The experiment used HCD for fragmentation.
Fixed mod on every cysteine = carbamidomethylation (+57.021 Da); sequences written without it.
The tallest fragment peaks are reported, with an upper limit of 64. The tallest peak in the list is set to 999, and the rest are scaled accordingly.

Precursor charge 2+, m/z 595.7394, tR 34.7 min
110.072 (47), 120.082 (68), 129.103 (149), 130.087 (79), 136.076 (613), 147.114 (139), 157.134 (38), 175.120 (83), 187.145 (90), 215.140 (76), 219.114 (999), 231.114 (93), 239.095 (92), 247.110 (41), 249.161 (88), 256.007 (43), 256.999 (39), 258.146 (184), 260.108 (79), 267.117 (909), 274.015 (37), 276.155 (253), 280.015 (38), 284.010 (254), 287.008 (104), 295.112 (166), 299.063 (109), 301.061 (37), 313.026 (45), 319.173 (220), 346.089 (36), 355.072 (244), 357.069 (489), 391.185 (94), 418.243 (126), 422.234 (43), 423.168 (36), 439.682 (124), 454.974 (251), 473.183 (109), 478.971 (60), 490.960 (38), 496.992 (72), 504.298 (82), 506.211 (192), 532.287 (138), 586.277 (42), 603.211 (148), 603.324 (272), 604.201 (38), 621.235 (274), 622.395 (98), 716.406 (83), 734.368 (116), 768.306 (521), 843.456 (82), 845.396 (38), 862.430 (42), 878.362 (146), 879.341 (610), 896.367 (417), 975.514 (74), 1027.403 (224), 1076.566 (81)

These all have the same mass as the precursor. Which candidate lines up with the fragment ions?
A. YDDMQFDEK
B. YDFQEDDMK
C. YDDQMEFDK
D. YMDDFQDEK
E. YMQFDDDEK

E.

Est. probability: 0.99
Annotated peaks: y1 = 147.11 | y2 = 276.16 | y3 = 391.19 | y4 = 506.21 | y5 = 621.24 | y6 = 768.31 | y7 = 896.37 | y8 = 1027.40 | b2 = 295.11 | b3 = 423.17 | y1-H2O = 129.10 | y1-NH3 = 130.09 | y2-H2O = 258.15 | y5-NH3 = 604.20 | y7-H2O = 878.36 | y7-NH3 = 879.34 | y7-H2O 2+ = 439.68 | a2 = 267.12 | int MQ = 260.11 | int DDD = 346.09 | immonium F = 120.08 | immonium Y = 136.08